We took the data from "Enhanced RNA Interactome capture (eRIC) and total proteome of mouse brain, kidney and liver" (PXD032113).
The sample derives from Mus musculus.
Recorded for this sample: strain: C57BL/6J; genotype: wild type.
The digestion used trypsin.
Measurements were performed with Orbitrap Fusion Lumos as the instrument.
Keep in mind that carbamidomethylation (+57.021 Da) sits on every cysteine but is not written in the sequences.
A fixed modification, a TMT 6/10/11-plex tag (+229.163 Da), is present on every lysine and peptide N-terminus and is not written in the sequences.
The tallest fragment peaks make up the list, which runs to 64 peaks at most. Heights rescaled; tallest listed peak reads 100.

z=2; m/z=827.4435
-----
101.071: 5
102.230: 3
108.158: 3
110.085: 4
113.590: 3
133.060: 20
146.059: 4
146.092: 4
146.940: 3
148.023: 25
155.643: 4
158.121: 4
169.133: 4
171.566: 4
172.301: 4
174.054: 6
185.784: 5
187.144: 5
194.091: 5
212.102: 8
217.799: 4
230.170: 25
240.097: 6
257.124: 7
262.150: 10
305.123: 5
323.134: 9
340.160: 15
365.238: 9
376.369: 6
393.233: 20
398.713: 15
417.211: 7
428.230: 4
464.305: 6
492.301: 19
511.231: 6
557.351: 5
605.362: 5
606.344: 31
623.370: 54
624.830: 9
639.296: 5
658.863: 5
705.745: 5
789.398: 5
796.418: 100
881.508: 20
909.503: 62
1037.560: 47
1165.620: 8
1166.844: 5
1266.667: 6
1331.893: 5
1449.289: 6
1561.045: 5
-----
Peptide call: YVNW[Trp->Kynurenin]IQQTIAAN
Posterior probability: 90%
Other possibilities: none
Modified residues: oxidation to kynurenine on W4 | Chemical formula: C72[13C]4H117N18[15N]O22 | Calculated monoisotopic mass: 1652.8725 Da | Error: -0.0 ppm | Share of listed intensity explained: 57% | Backbone bonds with an ion: 9 of 11 | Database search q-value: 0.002 | Residues the ladder does not order: I9-A11
Ion assignments: y_1 at 133.060, b_1 at 393.233, b_2 at 492.301, b_3 at 606.344, b_4 at 796.418, b_5 at 909.503, b_6 at 1037.560, b_7 at 1165.620, b_8 at 1266.667, y_3-18 at 257.124, a_1 at 365.238, a_2 at 464.305, a_5 at 881.508, internal NW[Trp->Kynurenin] at 305.123, imm Q at 101.071, cleaved tag at 230.170